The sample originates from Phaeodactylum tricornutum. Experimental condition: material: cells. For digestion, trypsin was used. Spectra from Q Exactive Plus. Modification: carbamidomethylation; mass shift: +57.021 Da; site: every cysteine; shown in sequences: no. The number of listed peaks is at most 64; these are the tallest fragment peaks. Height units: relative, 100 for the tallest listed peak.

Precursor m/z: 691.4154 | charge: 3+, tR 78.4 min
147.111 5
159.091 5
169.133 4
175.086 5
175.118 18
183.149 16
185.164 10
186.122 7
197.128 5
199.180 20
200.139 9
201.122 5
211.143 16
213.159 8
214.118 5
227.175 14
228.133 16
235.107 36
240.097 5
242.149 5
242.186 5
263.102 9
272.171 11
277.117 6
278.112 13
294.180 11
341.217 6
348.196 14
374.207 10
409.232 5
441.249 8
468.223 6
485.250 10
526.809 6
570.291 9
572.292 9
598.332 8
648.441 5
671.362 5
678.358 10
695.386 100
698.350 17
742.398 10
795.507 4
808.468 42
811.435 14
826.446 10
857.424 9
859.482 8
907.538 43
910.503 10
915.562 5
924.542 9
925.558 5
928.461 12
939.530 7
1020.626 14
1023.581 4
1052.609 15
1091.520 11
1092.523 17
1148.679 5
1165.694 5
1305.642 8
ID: ILKPPVFEQLVIPLYFR
Reliability: 99%
Explained intensity: 63%
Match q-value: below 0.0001
Source protein: HSF-type DNA-binding domain-containing protein (PTTT1_LOCUS50980, A0A8J9TFL0)
Location: 391-407
Observed mass: 2071.224 Da
Assignments:
| m/z | ion |
|---|---|
| 169.133 | b3-H2O^2 |
| 175.118 | y1 |
| 183.149 | internal-IP-CO |
| 185.164 | internal-LV-CO |
| 197.128 | internal-PV |
| 199.180 | a2 |
| 211.143 | internal-IP |
| 213.159 | internal-LV |
| 227.175 | b2 |
| 242.149 | internal-QL |
| 242.186 | internal-LK |
| 277.117 | internal-FE |
| 294.180 | internal-PPV |
| 341.217 | internal-QLV |
| 348.196 | y5^2 |
| 374.207 | internal-PLY |
| 441.249 | internal-PPVF |
| 468.223 | y3-NH3 |
| 485.250 | y3 |
| 526.809 | b9^2 |
| 570.291 | internal-PPVFE |
| 598.332 | y4 |
| 648.441 | b6 |
| 678.358 | y5-NH3 |
| 695.386 | y5 |
| 698.350 | internal-PPVFEQ |
| 795.507 | b7 |
| 808.468 | y6 |
| 859.482 | y14^2 |
| 907.538 | y7 |
| 1020.626 | y8 |
| 1052.609 | b9 |
| 1148.679 | y9 |
| 1165.694 | b10 |
Probable co-eluting peptide: DFYNLINVYADAVYHPR/3 at m/z 690.67, with b2 263.102, y2 272.171, y3 409.232, y4 572.292, y5 671.362, y6 742.398, y7 857.424, y8 928.461, y9 1091.520